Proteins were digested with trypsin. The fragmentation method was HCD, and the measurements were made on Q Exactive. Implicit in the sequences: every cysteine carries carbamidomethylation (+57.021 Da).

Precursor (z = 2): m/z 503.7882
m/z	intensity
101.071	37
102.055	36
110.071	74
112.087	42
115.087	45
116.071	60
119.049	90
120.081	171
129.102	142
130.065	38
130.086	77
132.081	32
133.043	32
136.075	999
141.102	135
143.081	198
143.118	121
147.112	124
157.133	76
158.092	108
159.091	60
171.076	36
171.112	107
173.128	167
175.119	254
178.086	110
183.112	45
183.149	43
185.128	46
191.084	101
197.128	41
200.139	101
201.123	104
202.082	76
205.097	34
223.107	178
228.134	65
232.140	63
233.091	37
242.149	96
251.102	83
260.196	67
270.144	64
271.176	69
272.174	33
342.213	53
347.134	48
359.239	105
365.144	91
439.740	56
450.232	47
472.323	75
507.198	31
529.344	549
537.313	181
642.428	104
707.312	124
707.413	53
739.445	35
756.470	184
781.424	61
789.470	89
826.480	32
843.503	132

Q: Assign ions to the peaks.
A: 136.075 immonium Y; 529.344 y5; 175.119 y1; 756.470 y7; 223.107 a2; 843.503 y8; 143.118 internal-IG-CO; 158.092 y1-NH3; 171.112 internal-IG; 359.239 y3; 642.428 y6; 200.139 internal-NI-CO; 242.149 internal-GIA; 365.144 b3; 251.102 b2; 202.082 internal-SN; 157.133 internal-IA-CO; 472.323 y4; 271.176 y2-NH3; 228.134 internal-NI; 342.213 y3-NH3; 347.134 b3-H2O; 185.128 internal-IA; 112.087 immonium R-NH3; 233.091 b2-H2O; 739.445 y7-NH3; 826.480 y8-NH3

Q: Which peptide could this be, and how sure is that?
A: YSNIGIALR [99%]

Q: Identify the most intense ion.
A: The peak at m/z 136.075 is the ion immonium Y, which here means the immonium ion of tyrosine.

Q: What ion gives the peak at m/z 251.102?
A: The ion b2 accounts for m/z 251.102: the first 2 residues (YS), charge 1+.

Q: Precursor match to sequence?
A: The calculated m/z is 503.7876, so the error is +1.1 ppm.

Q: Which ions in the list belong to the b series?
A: b2 and b3.